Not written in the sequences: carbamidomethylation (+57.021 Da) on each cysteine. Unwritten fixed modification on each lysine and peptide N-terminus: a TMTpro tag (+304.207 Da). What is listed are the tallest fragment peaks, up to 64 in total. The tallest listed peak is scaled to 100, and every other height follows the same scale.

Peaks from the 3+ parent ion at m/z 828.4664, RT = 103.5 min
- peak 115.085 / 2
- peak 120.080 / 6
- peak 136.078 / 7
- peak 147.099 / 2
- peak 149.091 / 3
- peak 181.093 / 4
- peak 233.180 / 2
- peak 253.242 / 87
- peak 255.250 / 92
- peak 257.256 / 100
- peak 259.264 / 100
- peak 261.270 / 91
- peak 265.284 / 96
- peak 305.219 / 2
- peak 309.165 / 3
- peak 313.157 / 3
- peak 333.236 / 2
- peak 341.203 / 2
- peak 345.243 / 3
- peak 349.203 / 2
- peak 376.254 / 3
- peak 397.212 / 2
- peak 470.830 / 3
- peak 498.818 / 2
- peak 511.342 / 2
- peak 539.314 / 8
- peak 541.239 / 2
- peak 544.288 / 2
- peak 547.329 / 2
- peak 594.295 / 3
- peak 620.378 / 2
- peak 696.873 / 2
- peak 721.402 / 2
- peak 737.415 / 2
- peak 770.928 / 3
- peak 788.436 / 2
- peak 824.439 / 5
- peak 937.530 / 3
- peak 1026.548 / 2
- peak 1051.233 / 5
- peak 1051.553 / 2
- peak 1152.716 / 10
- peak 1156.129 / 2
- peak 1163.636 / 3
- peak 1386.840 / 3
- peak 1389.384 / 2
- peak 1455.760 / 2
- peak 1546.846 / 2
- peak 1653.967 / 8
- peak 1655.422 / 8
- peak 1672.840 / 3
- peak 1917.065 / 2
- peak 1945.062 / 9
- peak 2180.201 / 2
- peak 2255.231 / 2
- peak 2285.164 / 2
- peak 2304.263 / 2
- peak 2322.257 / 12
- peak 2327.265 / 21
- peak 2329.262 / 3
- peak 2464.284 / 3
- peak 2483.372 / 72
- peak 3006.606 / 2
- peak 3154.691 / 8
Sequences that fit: {"AYPTSICFSPDGKK": 0.90}
Molecular formula: C94[13C]21H182N20[15N]6O31S
Precursor mass error: +2.5 ppm
Share of listed intensity explained: 16%
Cleavages seen: 9 of 13
Fragment annotation:
| m/z | ion |
|---|---|
| 2483.37 | prec |
| 1152.72 | y5 |
| 1945.06 | y12 |
| 539.31 | b2 |
| 136.08 | imm(Y) |
| 120.08 | imm(F) |
| 824.44 | b5 |
| 376.25 | b1 |
| 1386.84 | y7 |
| 937.53 | b6 |
| 470.83 | y3++ |
| 620.38 | y6++ |
| 1546.85 | y8 |
| 737.42 | b4 |

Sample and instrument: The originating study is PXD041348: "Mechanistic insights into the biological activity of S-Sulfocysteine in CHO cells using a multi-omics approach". Origin (species): Cricetulus griseus. Digest: trypsin. The data come from timsTOF Pro.